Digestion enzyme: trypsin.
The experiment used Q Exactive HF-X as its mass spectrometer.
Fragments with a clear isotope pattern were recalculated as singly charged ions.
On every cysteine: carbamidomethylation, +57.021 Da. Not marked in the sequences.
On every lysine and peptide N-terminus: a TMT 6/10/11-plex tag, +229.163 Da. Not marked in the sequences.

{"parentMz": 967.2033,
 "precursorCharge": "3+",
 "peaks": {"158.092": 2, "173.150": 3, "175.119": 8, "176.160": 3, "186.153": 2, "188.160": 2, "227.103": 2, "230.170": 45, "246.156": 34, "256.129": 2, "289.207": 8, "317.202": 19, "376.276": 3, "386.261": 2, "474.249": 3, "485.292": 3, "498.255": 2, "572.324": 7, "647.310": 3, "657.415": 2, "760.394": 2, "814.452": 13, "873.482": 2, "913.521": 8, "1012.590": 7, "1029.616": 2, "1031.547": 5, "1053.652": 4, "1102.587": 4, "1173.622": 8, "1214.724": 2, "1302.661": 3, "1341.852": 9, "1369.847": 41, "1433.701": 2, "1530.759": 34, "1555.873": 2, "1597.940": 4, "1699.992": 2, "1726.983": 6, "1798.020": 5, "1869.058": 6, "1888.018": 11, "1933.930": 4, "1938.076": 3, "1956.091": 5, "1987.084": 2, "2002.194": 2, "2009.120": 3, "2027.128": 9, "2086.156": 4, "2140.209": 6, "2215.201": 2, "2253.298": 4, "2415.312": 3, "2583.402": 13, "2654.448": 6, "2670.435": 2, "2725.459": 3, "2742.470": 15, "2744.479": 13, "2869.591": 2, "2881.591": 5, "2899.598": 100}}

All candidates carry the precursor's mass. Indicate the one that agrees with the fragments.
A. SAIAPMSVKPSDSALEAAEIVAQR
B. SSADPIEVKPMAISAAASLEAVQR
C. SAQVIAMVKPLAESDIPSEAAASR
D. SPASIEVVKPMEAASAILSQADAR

Answer: D (SPASIEVVKPMEAASAILSQADAR). The number of matched b and y ions is 4 for A, 9 for B, 5 for C and 33 for D.

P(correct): 99%
Explained peaks: 158.092: y1-NH3, 175.119: y1, 230.170: tag ion, 246.156: y2, 256.129: PAS internal, 289.207: a1, 317.202: b1, 386.261: a2, 485.292: b3, 498.255: PASIE internal, 572.324: b4, 647.310: y6, 760.394: y7, 814.452: b6, 873.482: y8, 913.521: b7, 1012.590: b8, 1031.547: y10, 1102.587: y11, 1173.622: y12, 1302.661: y13, 1341.852: a9, 1369.847: b9, 1433.701: y14, 1530.759: y15, 1597.940: b11, 1726.983: b12, 1798.020: b13, 1869.058: b14, 1888.018: y16, 1938.076: b15-H2O, 1956.091: b15, 1987.084: y17, 2009.120: b16-H2O, 2027.128: b16, 2086.156: y18, 2140.209: b17, 2215.201: y19, 2253.298: b18, 2415.312: y21, 2583.402: y23, 2654.448: b22, 2899.598: parent